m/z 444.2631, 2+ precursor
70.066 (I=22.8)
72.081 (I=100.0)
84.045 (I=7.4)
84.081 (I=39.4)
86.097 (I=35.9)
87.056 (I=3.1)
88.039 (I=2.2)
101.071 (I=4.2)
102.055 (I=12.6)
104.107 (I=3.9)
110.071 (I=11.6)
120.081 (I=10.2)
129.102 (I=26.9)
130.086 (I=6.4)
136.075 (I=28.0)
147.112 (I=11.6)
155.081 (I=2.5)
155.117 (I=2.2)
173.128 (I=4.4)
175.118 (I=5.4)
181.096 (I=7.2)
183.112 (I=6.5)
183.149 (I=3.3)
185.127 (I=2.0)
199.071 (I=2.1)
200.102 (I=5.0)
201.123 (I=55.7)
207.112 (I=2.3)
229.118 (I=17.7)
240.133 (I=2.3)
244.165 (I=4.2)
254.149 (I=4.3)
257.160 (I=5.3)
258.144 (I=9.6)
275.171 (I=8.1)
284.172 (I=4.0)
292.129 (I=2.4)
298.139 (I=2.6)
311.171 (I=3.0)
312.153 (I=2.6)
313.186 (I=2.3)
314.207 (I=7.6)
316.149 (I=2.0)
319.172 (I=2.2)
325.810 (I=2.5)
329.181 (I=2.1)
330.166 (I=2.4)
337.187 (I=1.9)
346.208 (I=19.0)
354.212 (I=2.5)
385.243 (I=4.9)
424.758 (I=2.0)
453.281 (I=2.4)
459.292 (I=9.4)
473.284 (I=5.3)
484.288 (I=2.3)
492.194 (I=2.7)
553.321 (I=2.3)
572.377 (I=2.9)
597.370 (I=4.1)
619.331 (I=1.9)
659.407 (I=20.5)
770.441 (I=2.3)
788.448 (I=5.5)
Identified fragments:
| m/z | ion |
|---|---|
| 147.112 | y1 +K |
| 275.171 | y2 +Q |
| 346.208 | y3 +A |
| 459.292 | y4 +I |
| 572.377 | y5 +L |
| 659.407 | y6 +S |
| 788.448 | y7 +E |
| 229.118 | b2 +VE |
| 316.149 | b3 +S |
| 129.102 | y1-18 |
| 130.086 | y1-17 |
| 257.160 | y2-18 |
| 258.144 | y2-17 |
| 329.181 | y3-17 |
| 770.441 | y7-18 |
| 298.139 | b3-18 |
| 201.123 | a2 |
| 185.127 | int(IA) |
| 200.102 | int(AQ) |
| 312.153 | int(ESL-18) |
| 313.186 | int(IAQ) |
| 314.207 | int(SLI) |
| 330.166 | int(ESL) |
| 385.243 | int(SLIA) |
| 72.081 | imm. V |
| 84.045 | imm. E-18 |
| 84.081 | imm. K-17 |
| 86.097 | imm. L/I |
| 101.071 | imm. Q |
| 102.055 | imm. E |
Best match: VESLIAQK 0.99
PTMs: none
Molecular formula: C39H70N10O13
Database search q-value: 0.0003
Protein match: Laminin subunit beta-1 (Lamb1, P02469)
Location: 1701-1708
Taxon: Mus musculus
Observed mass: 886.512 Da

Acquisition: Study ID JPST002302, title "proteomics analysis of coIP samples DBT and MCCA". This one is from Mus musculus. Sample conditions: treatment: anti-MCCA antibody pull-down. Protease for the digest: trypsin. Instrument and fragmentation method: Q Exactive, HCD.